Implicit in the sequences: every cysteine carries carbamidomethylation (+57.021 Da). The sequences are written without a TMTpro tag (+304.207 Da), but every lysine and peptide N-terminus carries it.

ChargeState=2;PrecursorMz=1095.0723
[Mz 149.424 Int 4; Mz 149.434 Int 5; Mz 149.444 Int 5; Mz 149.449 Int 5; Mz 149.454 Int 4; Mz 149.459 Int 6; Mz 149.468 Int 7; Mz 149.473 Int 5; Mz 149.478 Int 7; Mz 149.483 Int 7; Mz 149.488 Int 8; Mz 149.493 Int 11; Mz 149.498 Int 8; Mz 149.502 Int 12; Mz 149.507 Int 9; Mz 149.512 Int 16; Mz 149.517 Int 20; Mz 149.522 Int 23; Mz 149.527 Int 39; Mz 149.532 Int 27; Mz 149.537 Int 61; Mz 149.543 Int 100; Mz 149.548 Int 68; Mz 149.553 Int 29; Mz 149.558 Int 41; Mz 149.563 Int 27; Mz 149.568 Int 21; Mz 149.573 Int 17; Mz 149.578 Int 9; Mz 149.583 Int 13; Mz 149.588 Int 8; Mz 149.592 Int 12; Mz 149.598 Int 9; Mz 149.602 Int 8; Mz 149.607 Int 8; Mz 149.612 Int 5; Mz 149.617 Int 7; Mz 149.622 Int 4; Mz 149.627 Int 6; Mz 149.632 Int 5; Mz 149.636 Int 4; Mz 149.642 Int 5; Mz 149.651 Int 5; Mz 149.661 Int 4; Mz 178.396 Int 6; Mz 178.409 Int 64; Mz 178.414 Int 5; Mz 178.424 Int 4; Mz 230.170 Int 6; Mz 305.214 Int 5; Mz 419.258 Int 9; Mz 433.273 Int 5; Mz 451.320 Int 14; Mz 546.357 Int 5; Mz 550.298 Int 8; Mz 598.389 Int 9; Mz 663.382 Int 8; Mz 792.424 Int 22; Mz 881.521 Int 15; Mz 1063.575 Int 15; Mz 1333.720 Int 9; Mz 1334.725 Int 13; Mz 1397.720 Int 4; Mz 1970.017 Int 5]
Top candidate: NMLEPSANM(+15.99)PWFK (0.85); or none of these (0.15)
PTMs: oxidation on M9
Chemical formula: C87[13C]14H155N19[15N]4O26S2
Theoretical neutral mass: 2188.1306 Da
Precursor error: -0.3 ppm
Bonds covered: 7 of 12
Cleavage: one end was not made by the enzyme
Stretches of unproven order: P5-M9, P10-W11
Peak assignments: 305.214 is intact tag, 419.258 is b(1), 451.320 is y(1), 550.298 is b(2), 598.389 is y(2), 663.382 is b(3), 792.424 is b(4), 881.521 is y(4), 1333.720 is y(9)-CH4SO, 1334.725 is y(9)-CH4SO isotope, 1397.720 is y(9)

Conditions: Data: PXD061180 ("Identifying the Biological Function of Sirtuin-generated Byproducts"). organism=Homo sapiens. The sample: strain: HCT116; material: cell lysate; extract: soluble fraction after 48-58 °C heat gradient; multiplexed treatments: water control, O-acetyl-ADP-ribose, ADP-ribose, nicotinamide, NAD, AMP (1 mM each). Peptides were produced with trypsin as the protease. Instrument: Orbitrap Fusion Lumos (fragmentation by HCD).